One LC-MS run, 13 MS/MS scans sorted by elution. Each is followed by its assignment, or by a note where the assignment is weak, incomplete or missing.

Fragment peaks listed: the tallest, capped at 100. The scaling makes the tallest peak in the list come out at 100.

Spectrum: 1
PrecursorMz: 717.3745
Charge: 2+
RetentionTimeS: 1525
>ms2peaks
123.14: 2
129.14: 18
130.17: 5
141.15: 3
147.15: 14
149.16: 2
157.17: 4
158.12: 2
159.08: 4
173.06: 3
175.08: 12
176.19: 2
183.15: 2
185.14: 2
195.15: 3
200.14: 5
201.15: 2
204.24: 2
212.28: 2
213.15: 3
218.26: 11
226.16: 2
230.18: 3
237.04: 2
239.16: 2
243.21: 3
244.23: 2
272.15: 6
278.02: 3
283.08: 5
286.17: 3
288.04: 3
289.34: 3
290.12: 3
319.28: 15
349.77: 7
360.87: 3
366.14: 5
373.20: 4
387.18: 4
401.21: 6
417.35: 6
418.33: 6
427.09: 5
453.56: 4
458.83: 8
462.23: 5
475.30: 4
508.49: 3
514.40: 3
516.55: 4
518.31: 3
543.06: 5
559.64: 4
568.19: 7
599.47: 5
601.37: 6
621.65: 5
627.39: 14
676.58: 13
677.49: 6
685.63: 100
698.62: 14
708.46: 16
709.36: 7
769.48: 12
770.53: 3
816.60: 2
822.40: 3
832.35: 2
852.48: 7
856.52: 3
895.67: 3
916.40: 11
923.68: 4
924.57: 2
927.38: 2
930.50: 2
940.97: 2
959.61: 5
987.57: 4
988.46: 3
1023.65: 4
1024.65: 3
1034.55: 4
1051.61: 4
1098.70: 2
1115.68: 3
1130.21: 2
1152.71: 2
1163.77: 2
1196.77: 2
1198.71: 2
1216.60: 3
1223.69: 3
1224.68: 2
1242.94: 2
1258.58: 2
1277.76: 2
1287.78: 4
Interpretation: RDEIIAAM(+15.99)AQTAK
Probability: 99%
Annotated peaks: a1 or y1-H2O = 129.14 | y1 = 147.15 | y2-H2O = 200.14 | y2 = 218.26 | b2 = 272.15 | y3 = 319.28 | a3 = 373.20 | b3 = 401.21 | b8++ = 458.83 | b4 = 514.40 | y5 = 518.31 | a5 = 599.47 | b5 = 627.39 | p-H2O++ = 708.46 | b7 = 769.48 | b7 iso1 = 770.53 | b8 = 916.40 | b9 = 987.57 | b9 iso1 = 988.46 | b10 = 1115.68 | b11-H2O = 1198.71 | b11 = 1216.60 | b12 = 1287.78

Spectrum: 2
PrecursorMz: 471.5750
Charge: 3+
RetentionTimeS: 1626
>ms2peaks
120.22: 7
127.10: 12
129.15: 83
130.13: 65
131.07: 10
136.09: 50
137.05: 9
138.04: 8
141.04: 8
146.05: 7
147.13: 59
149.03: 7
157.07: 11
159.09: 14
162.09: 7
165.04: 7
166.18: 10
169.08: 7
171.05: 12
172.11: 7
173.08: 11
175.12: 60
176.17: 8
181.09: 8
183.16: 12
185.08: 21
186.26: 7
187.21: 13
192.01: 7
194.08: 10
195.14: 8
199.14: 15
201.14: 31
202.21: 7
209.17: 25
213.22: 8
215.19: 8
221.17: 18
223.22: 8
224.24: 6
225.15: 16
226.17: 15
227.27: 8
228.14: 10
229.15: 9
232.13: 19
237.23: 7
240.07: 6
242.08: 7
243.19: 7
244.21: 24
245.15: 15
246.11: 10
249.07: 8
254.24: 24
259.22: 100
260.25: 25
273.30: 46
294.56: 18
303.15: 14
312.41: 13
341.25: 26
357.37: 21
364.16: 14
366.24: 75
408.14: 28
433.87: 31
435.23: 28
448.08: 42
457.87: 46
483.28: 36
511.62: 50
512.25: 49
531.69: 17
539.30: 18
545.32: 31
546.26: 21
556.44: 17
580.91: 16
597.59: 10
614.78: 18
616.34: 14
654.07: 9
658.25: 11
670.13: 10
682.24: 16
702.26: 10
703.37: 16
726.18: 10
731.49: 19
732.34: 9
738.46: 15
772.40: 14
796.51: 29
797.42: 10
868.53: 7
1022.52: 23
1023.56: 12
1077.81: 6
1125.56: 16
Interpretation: PRPGHADYAGMLK
Probability: 99%
Annotated peaks: y1-H2O = 129.15 | imm. Y = 136.09 | y1 = 147.13 | b2-NH3 = 237.23 | y2-NH3 = 243.19 | b2 = 254.24 | y2 = 260.25 | b5++ = 273.30 | b7-H2O++ = 357.37 | b7++ = 366.24 | b8++ = 448.08 | b9++ = 483.28 | b10++ = 511.62 | y10++ = 531.69 | b5 = 545.32 | b6 = 616.34 | y12++ = 658.25 | y8 = 868.53 | b10 = 1022.52 | b10 iso1 = 1023.56

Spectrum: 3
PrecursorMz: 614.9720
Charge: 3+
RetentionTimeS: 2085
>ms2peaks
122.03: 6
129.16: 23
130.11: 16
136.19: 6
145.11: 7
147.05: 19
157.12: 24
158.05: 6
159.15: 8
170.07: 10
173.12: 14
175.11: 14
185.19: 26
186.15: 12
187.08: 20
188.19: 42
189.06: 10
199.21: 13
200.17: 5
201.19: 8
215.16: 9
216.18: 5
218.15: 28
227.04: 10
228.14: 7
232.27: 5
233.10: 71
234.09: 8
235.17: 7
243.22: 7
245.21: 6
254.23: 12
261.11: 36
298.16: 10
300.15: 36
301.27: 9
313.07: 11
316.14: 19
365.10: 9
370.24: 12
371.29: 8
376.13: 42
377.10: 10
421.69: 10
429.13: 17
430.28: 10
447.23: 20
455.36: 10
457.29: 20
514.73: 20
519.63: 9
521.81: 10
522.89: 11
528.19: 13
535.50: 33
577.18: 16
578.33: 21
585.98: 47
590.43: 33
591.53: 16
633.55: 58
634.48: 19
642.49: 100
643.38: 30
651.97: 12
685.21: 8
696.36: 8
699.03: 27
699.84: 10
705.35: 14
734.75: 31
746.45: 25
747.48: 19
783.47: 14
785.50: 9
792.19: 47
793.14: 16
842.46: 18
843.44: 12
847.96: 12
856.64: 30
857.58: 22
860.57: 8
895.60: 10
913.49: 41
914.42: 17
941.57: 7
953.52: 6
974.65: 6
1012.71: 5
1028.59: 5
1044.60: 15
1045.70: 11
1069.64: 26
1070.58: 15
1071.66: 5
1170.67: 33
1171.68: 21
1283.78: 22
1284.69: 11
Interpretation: MEDAILTGVAHDRSEAK
Probability: 99%
Annotated peaks: y1-H2O = 129.16 | y1 = 147.05 | y2-NH3 = 201.19 | y2 = 218.15 | a2 = 233.10 | b2-H2O = 243.22 | b2 = 261.11 | b3 = 376.13 | b3 iso1 = 377.10 | b4 = 447.23 | y10++ = 535.50 | y11++ = 585.98 | y5 = 590.43 | y5 iso1 = 591.53 | y12-H2O++ = 633.55 | y12++ = 642.49 | b13-H2O++ = 696.36 | y13++ = 699.03 | y6 or b13++ = 705.35 | y14++ = 734.75 | a7 = 746.45 | y15++ = 792.19 | y7 = 842.46 | y7 iso1 = 843.44 | y16++ = 856.64 | y8 = 913.49 | y8 iso1 = 914.42 | y9 = 1012.71 | y10 = 1069.64 | y10 iso1 = 1070.58 | y11 = 1170.67 | y11 iso1 = 1171.68 | y12 = 1283.78 | y12 iso1 = 1284.69

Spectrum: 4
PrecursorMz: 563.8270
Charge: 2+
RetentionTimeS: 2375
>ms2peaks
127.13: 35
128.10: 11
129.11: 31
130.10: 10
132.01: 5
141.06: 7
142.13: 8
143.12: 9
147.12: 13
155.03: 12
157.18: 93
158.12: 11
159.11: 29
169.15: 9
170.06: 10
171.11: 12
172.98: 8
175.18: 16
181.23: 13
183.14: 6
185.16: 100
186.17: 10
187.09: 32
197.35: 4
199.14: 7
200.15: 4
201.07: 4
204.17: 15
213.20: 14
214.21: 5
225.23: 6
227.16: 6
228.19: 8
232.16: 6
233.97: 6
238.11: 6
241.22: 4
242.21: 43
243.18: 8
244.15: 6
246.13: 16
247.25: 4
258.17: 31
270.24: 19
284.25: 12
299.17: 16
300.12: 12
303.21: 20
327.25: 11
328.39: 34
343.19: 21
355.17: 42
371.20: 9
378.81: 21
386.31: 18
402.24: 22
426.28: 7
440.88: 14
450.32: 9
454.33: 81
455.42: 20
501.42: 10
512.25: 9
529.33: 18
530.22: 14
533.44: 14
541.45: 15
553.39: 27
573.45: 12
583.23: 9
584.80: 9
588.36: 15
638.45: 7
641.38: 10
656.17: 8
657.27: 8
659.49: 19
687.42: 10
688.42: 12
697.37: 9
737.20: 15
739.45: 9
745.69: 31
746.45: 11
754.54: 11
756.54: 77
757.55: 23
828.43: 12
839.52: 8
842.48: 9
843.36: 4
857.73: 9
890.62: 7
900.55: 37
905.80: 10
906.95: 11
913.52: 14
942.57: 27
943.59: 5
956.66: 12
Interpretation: ALGEPSAVVVGK
Probability: 99%
Annotated peaks: y1-H2O = 129.11 | y1 = 147.12 | a2 = 157.18 | b2 = 185.16 | y2 = 204.17 | b3 = 242.21 | y3 = 303.21 | a4 = 343.19 | b4 = 371.20 | y8++ = 378.81 | y4 = 402.24 | b5-H2O = 450.32 | y5 = 501.42 | y7 = 659.49 | y8-NH3 = 739.45 | y8 = 756.54 | y8 iso1 = 757.55 | y10 = 942.57 | y10 iso1 = 943.59

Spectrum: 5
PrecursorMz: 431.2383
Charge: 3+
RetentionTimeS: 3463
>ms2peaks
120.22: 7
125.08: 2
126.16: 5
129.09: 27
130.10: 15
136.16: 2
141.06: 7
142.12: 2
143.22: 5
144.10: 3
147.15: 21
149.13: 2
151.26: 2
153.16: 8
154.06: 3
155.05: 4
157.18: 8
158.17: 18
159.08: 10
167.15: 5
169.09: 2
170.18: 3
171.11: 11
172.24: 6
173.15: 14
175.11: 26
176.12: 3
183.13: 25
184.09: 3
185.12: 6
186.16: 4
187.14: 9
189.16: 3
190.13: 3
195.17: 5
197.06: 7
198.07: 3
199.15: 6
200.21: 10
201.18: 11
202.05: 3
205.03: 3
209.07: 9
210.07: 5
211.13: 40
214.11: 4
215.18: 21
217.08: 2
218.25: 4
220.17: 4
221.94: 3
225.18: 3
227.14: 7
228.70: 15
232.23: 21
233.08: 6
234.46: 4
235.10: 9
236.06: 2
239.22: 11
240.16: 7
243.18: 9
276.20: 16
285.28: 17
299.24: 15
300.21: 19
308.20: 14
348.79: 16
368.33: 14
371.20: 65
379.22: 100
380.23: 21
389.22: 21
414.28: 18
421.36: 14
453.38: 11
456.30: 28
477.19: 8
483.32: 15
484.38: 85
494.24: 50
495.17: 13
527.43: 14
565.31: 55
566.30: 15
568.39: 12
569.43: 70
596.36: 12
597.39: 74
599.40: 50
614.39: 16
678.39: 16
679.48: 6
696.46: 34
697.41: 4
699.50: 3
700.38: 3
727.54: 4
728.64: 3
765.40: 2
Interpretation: KVADLSLADFGR
Probability: 99%
Annotated peaks: y1-H2O = 157.18 | y1 = 175.11 | a2 = 200.21 | b2-NH3 = 211.13 | y2-H2O = 214.11 | y2-NH3 = 215.18 | y2 = 232.23 | b3 = 299.24 | y3 = 379.22 | y3 iso1 = 380.23 | b4 = 414.28 | y4-NH3 = 477.19 | y4 = 494.24 | y4 iso1 = 495.17 | b5 = 527.43 | y5 = 565.31 | y5 iso1 = 566.30 | b6-H2O = 596.36 | b6 = 614.39 | y6 = 678.39 | y6 iso1 = 679.48 | b7 = 727.54 | y7 = 765.40

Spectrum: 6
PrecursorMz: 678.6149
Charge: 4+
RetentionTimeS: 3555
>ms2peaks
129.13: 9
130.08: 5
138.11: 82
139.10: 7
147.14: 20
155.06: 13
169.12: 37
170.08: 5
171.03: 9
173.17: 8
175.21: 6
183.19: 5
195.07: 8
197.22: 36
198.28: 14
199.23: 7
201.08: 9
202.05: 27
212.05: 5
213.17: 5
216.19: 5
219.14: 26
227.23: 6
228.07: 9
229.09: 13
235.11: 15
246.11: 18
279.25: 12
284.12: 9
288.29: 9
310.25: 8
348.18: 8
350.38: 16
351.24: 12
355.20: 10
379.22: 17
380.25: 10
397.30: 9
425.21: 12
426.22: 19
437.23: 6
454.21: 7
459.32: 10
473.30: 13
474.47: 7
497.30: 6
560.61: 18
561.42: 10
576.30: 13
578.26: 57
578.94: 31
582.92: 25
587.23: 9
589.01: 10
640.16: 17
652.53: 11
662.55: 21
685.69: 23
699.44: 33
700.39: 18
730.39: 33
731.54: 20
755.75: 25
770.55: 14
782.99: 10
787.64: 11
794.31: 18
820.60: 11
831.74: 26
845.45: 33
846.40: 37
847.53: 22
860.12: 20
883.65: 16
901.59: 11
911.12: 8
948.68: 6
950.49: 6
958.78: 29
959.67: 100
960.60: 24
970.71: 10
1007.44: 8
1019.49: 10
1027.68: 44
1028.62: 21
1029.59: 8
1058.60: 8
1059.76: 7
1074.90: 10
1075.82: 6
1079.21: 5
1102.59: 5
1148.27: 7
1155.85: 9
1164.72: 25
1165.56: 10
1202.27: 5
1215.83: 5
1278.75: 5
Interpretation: AM(+15.99)NNPIHPTGGITILHGSLAPEGAVVK via the M+1 peak
Probability: 99%
Annotated peaks: y1-H2O = 129.13 | y1 = 147.14 | y3++ = 173.17 | b2-H2O = 201.08 | b2 = 219.14 | y2 = 246.11 | y7++ = 350.38 | y5 = 473.30 | y12++ = 582.92 | y21+++ = 685.69 | y7 = 699.44 | y7 iso1 = 700.39 | y23+++ = 755.75 | y8 = 770.55 | b7 or y16-H2O++ = 794.31 | y17++ or y25+++ = 831.74 | y18++ = 860.12 | y9 = 883.65 | y10 = 970.71 | y11 = 1027.68 | y11 iso1 = 1028.62 | b23++ = 1148.27 | y12 = 1164.72 | y12 iso1 = 1165.56

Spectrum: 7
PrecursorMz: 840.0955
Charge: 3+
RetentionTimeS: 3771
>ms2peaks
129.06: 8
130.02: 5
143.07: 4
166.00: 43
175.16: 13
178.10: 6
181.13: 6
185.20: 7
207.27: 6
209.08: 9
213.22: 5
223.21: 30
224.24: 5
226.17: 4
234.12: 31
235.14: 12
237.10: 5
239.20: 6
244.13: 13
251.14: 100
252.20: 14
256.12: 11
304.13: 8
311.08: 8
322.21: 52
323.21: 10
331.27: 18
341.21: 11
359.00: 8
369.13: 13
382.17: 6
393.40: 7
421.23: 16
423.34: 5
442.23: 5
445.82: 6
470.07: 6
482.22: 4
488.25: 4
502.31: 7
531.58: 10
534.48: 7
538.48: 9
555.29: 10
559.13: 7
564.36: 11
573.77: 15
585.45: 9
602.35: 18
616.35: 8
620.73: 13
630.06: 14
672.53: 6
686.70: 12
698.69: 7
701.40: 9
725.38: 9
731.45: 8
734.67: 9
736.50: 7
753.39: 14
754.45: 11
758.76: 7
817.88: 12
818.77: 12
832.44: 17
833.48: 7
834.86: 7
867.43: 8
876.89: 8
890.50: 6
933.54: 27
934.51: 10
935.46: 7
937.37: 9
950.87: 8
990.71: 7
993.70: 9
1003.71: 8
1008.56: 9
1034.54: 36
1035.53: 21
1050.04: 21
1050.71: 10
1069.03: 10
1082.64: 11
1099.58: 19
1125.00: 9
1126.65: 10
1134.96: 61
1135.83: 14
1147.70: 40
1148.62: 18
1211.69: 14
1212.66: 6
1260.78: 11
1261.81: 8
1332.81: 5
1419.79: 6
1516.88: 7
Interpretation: LHAVLDNCHPSAILTTTEAAEGVR
Probability: 99%
Annotated peaks: y3++ = 166.00 | y1 = 175.16 | a2 = 223.21 | b2 = 251.14 | y2-H2O = 256.12 | b3-H2O = 304.13 | b3 = 322.21 | y3 = 331.27 | b7++ = 382.17 | b4 = 421.23 | y4-H2O = 442.23 | b9++ = 502.31 | b5 = 534.48 | y6 = 602.35 | b12++ = 630.06 | b13++ = 686.70 | y7 = 731.45 | y8 = 832.44 | y8 iso1 = 833.48 | y9 = 933.54 | y9 iso1 = 934.51 | y10 = 1034.54 | y10 iso1 = 1035.53 | b10-H2O = 1082.64 | y22++ = 1134.96 | y11 = 1147.70 | y11 iso1 = 1148.62 | y12 = 1260.78 | y12 iso1 = 1261.81

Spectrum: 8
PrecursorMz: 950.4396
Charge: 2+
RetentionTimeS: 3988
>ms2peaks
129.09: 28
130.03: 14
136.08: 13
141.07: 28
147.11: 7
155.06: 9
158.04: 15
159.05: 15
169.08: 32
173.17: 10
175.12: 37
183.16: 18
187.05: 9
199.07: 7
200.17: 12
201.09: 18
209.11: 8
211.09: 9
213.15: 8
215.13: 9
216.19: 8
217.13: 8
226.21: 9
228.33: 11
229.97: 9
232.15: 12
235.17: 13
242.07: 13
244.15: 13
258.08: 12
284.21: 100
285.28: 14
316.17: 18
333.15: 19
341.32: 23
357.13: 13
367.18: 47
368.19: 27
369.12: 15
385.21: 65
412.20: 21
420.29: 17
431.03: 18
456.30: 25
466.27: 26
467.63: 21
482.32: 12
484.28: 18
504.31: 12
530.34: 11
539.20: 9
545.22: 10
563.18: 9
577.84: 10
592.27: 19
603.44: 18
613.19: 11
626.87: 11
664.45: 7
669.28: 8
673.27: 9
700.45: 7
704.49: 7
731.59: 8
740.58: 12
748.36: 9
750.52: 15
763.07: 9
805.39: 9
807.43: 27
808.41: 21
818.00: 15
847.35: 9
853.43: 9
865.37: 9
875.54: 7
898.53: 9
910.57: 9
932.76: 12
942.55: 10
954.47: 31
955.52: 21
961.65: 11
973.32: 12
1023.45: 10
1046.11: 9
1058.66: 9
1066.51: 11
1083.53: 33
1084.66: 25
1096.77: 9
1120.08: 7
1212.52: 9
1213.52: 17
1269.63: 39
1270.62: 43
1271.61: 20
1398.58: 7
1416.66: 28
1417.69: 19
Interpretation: PADTVFGEEFGGTTASTGR
Probability: 99%
Annotated peaks: a2 = 141.07 | b2 = 169.08 | y1 = 175.12 | y2-NH3 = 215.13 | y2 = 232.15 | b3 = 284.21 | y3-NH3 = 316.17 | y3 = 333.15 | a4 = 357.13 | b4-H2O = 367.18 | b4 = 385.21 | y4 = 420.29 | a5 = 456.30 | b5-H2O = 466.27 | b5 = 484.28 | y6 = 592.27 | y8 = 750.52 | y9 = 807.43 | y10 = 954.47 | y10 iso1 = 955.52 | y11-NH3 = 1066.51 | y11 = 1083.53 | y11 iso1 = 1084.66 | y12 = 1212.52 | y13 = 1269.63 | y14-H2O = 1398.58 | y14 = 1416.66 | y14 iso1 = 1417.69

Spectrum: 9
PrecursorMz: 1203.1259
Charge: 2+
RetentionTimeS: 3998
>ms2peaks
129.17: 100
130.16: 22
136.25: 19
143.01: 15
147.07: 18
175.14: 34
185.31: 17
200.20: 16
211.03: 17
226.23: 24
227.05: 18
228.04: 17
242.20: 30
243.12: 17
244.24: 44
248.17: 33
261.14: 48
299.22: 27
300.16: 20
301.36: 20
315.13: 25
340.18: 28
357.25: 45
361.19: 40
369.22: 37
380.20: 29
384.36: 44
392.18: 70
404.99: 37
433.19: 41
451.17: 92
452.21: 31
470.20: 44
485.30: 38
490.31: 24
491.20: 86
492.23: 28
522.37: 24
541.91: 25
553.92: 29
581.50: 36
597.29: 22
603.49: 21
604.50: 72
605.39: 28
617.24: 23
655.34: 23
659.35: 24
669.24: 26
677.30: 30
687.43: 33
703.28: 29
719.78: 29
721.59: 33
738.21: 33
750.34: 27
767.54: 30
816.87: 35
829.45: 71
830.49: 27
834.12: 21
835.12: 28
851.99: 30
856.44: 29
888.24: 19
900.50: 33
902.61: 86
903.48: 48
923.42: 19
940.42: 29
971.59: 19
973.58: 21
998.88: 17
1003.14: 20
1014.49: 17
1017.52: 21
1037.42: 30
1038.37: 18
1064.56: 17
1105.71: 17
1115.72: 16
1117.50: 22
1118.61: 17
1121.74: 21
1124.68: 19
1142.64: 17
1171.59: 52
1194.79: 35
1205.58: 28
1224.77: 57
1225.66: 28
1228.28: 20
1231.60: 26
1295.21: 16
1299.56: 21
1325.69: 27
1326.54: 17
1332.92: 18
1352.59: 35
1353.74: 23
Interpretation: YSEAVSTSDLKPLGQPEIEITK
Probability: 99%
Annotated peaks: y1-H2O = 129.17 | y1 = 147.07 | y2 = 248.17 | y3 = 361.19 | b3 = 380.20 | b4-H2O = 433.19 | b4 = 451.17 | b4 iso1 = 452.21 | y4 = 490.31 | y5 = 603.49 | b7 = 738.21 | y7 = 829.45 | y7 iso1 = 830.49 | b9 = 940.42 | y9 = 1014.49 | y11 = 1224.77 | y11 iso1 = 1225.66 | y12 = 1352.59 | y12 iso1 = 1353.74

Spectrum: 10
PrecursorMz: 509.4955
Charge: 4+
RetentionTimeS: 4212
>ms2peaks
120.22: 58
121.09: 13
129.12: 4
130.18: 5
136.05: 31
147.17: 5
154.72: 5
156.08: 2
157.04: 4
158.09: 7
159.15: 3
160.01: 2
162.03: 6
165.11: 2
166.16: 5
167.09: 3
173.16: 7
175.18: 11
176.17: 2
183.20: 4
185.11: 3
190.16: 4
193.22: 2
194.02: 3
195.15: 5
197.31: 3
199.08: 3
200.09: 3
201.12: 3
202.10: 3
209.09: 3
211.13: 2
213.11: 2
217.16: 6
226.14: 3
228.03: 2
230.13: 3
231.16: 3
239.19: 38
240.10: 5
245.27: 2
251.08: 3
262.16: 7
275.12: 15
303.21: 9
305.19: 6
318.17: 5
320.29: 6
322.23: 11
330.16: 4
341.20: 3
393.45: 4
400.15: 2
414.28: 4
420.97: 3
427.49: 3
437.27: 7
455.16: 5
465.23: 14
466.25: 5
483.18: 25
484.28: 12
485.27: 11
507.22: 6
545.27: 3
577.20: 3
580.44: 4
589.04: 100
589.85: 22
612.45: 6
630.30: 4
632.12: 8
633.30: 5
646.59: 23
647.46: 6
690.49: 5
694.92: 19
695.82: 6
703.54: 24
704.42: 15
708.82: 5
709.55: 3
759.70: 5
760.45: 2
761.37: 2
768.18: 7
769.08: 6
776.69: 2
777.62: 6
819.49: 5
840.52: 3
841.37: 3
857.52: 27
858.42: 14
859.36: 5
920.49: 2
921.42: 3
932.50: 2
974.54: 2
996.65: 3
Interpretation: HTPFFNN(+0.98)YRPQFYFR
Probability: 95%
Annotated peaks: imm. F = 120.22 | imm. Y = 136.05 | y1 = 175.18 | a2 = 211.13 | b2 = 239.19 | b3-H2O = 318.17 | y2 = 322.23 | b4-H2O = 465.23 | b4-H2O iso1 = 466.25 | b4 = 483.18 | y3 = 485.27 | y8++ = 589.04 | b5 = 630.30 | y9++ = 646.59 | y10++ = 703.54 | y6 or b13++ = 857.52

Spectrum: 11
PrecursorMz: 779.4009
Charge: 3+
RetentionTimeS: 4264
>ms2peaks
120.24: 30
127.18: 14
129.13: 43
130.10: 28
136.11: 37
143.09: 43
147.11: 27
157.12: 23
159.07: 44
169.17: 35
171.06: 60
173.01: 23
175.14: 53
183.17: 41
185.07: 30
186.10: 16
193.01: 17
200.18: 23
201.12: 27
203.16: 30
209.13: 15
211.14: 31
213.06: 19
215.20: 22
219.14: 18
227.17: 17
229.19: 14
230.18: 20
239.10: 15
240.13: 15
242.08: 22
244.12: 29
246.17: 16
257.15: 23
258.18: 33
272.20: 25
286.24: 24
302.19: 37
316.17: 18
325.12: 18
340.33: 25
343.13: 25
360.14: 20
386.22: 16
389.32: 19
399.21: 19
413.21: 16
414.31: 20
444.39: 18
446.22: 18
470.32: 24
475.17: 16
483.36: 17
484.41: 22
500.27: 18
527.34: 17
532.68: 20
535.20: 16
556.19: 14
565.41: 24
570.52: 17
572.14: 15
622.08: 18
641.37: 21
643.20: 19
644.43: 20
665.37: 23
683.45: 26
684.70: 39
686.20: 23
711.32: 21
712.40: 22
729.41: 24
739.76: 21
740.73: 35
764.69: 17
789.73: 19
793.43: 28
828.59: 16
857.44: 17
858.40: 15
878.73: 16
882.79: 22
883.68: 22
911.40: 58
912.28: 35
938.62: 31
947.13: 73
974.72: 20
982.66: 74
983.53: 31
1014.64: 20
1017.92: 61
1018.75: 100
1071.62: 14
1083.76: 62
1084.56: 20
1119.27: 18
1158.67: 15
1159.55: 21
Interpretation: VAMAAAGWVIHVDRFPN(+0.98)PNNR
Probability: 45%
Alternative assignments: VAMAAAGWVIHVDRFPNPNNR via the M+1 peak [35%]; VAMAAAGWVIHVDRFPNPNN(+0.98)R [5%]
Annotated peaks for the first candidate: imm. F = 120.24 | a2 = 143.09 | y1-H2O = 157.12 | imm. W = 159.07 | b2 = 171.06 | y1 = 175.14 | b3 = 302.19 | y3-NH3 = 386.22 | b5 = 444.39 | y4 = 500.27 | y6 = 712.40 | b14++ = 739.76 | y12++ = 740.73 | b9 = 857.44 | y15++ = 911.40 | y16++ = 947.13 | y17++ = 982.66 | y18++ = 1017.92 | y19++ = 1083.76 | y20++ = 1119.27

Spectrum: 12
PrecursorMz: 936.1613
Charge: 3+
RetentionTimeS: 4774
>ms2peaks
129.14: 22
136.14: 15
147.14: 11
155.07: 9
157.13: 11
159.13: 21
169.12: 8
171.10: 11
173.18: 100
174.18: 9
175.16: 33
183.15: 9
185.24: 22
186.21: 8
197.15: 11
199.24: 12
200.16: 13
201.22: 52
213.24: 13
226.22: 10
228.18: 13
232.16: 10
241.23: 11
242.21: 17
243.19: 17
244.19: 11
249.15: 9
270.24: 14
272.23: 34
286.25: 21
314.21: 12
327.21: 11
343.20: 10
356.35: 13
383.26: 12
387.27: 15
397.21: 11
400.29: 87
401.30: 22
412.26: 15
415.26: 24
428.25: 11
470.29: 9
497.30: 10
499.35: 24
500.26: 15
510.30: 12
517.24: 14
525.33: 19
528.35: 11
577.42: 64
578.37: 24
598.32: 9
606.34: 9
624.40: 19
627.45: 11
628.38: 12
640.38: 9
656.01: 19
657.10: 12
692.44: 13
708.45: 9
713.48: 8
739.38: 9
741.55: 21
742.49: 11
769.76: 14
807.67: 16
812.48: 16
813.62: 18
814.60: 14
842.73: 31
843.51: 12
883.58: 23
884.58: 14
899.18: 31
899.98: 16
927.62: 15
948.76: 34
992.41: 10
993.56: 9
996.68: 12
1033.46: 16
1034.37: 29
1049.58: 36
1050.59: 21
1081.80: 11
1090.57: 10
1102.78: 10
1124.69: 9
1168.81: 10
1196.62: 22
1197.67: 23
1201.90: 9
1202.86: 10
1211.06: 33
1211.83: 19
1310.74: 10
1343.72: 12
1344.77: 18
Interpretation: TVADPGSLGIVLGGSGN(+0.98)GEQIAANKVPGAR
Probability: 95%
Annotated peaks: y1-H2O = 157.13 | a2 = 173.18 | y1 = 175.16 | b2-H2O = 183.15 | b2 = 201.22 | y2-H2O = 228.18 | b3 = 272.23 | y3-NH3 = 286.25 | y4-NH3 = 383.26 | b4 = 387.27 | y4 = 400.29 | y4 iso1 = 401.30 | y5 = 499.35 | y6 = 627.45 | b7 = 628.38 | a8 or y14++ = 713.48 | y7 or b8 = 741.55 | y8 = 812.48 | y18++ = 842.73 | y9 = 883.58 | y9 iso1 = 884.58 | y19++ = 899.18 | y20++ = 948.76 | y10 = 996.68 | b24++ or y23++ = 1090.57 | y11 = 1124.69 | y26++ = 1211.06 | y13 = 1310.74

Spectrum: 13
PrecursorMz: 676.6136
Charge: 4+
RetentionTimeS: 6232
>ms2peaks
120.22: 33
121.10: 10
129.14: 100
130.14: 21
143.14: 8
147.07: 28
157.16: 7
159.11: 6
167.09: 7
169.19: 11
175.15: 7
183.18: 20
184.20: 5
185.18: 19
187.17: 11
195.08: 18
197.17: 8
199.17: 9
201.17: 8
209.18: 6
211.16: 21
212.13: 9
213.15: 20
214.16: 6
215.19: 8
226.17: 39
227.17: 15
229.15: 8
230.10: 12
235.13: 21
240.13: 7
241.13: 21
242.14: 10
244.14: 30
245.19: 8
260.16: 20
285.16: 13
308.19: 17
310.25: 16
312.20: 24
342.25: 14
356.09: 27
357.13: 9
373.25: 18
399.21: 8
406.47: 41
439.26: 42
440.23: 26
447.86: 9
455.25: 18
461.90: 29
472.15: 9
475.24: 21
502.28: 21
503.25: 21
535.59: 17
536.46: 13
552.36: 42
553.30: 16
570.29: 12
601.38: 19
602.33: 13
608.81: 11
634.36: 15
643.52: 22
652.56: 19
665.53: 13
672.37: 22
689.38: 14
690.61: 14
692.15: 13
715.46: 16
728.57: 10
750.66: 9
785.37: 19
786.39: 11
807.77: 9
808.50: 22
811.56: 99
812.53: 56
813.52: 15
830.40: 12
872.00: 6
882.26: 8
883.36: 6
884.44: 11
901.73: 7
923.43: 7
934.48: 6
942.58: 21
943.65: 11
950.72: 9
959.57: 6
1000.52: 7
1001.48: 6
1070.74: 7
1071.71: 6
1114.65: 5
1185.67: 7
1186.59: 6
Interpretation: QEDFIGIHFFSPVDKMPLVEIIK via the M+1 peak
Probability: 95%
Annotated peaks: imm. F = 120.22 | y1-H2O = 129.14 | y1 = 147.07 | y3++ or b3++ = 187.17 | a2 = 230.10 | b2-H2O = 240.13 | b2-NH3 = 241.13 | y2 = 260.16 | y3 or b3 = 373.25 | y7++ = 406.47 | y4 = 502.28 | b4-NH3 = 503.25 | y5 = 601.38 | b7-H2O = 785.37 | b7-H2O iso1 = 786.39 | y7 = 811.56 | y7 iso1 = 812.53 | b15-H2O++ = 872.00 | y15++ = 882.26 | b8-NH3 = 923.43 | y8 = 942.58 | y8 iso1 = 943.65 | y16++ = 950.72 | y9 = 1070.74 | y10 = 1185.67 | y10 iso1 = 1186.59

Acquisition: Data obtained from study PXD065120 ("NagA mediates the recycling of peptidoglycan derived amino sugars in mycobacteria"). Organism: Mycolicibacterium smegmatis. Experimental condition: material: whole cells; medium: Middlebrook 7H9; time: mid-exponential phase (OD600 0.8); genotype: wild type. Proteins were proteolysed with trypsin. Data acquired on Orbitrap Fusion. The fragment scans are low resolution (about ±0.5 m/z).